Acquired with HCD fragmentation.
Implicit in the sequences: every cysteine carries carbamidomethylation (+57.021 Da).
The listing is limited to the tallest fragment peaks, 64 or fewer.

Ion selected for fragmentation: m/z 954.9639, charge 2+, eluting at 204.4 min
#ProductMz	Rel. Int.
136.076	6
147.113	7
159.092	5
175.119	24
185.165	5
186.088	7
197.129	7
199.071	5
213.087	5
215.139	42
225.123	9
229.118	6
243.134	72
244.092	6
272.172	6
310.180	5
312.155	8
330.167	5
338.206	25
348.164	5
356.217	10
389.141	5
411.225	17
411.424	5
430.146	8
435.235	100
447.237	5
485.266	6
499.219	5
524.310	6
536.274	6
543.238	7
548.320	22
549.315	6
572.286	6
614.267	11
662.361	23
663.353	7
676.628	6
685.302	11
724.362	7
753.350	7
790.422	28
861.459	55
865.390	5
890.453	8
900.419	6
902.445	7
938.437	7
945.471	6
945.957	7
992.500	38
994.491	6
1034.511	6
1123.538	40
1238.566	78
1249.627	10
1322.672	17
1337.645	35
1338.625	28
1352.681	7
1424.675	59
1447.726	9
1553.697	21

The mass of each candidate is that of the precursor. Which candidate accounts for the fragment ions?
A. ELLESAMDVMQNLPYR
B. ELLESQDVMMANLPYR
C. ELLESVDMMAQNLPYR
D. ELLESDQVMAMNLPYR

Answer C: ELLESVDMMAQNLPYR. Totals of matched b and y ions: 13 for A, 12 for B, 17 for C and 12 for D.

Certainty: confident, 99%
Labelled peaks:
mz,ion
435.235,y3
1238.566,y10
243.134,b2
1424.675,y12
861.459,y7
215.139,a2
1123.538,y9
992.500,y8
1337.645,y11
790.422,y6
338.206,b3-H2O
175.119,y1
662.361,y5
548.320,y4
1553.697,y13
356.217,b3
225.123,b2-H2O
312.155,internal-LES-H2O
890.453,y15++
945.957,prec-H2O++
485.266,b4
572.286,b5
136.076,imm. Y
330.167,internal-LES